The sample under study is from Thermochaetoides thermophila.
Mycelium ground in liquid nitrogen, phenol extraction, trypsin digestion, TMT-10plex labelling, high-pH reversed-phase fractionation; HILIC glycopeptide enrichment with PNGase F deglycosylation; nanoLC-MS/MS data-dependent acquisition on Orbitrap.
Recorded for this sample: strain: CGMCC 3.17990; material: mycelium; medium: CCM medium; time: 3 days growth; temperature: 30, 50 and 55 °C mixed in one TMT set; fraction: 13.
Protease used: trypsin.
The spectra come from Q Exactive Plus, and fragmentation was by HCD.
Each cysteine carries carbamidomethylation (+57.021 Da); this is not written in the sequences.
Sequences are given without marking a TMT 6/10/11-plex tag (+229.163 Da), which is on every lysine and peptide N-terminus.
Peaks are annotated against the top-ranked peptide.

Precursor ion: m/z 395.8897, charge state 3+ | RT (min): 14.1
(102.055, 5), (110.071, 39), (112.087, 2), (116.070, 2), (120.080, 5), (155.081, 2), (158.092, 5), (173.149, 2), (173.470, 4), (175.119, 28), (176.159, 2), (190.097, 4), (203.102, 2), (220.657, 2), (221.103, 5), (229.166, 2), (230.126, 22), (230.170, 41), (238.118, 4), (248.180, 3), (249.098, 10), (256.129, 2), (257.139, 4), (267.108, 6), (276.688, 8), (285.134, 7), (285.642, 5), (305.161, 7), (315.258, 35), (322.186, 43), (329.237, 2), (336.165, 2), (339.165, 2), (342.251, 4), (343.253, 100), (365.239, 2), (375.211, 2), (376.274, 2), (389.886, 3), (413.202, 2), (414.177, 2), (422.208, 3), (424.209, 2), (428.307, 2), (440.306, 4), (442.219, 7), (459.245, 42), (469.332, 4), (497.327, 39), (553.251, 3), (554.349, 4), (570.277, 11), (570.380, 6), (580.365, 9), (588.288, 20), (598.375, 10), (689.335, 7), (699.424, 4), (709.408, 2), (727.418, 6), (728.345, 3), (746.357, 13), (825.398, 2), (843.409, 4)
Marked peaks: 102.055 -> imm. E, 110.071 -> imm. H, 112.087 -> imm. R-NH3, 120.080 -> imm. F, 155.081 -> int(PG), 158.092 -> y1-NH3+, 175.119 -> y1+, 230.126 -> y3++, 230.170 -> whole tag, 238.118 -> int(PGT-H2O), 249.098 -> int(EH-H2O), 256.129 -> int(PGT), 257.139 -> int(HF-CO), 267.108 -> int(EH), 285.134 -> int(HF), 285.642 -> y4-H2O++, 305.161 -> y2-NH3+, 315.258 -> a1+, 322.186 -> y2+, 336.165 -> y5-H2O++, 343.253 -> b1+, 389.886 -> precursor-H2O+++, 413.202 -> y7-H2O++, 414.177 -> int(EHF), 422.208 -> y7++, 440.306 -> b2+, 442.219 -> y3-NH3+, 459.245 -> y3+, 469.332 -> a3+, 497.327 -> b3+, 570.277 -> y4-H2O+, 570.380 -> a4+, 580.365 -> b4-H2O+, 588.288 -> y4+, 598.375 -> b4+, 689.335 -> y5+, 699.424 -> a5+, 709.408 -> b5-H2O+, 727.418 -> b5+, 728.345 -> y6-H2O+, 746.357 -> y6+, 825.398 -> y7-H2O+, 843.409 -> y7+
Putative peptide: IPGTEHFR [0.99]
Modified residues: only the fixed ones; Chemical formula: C51[13C]4H85N14[15N]O14; Calculated monoisotopic mass: 1184.6505 Da; Bonds covered: 7 of 7; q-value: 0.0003; Observed mass: 1184.647 Da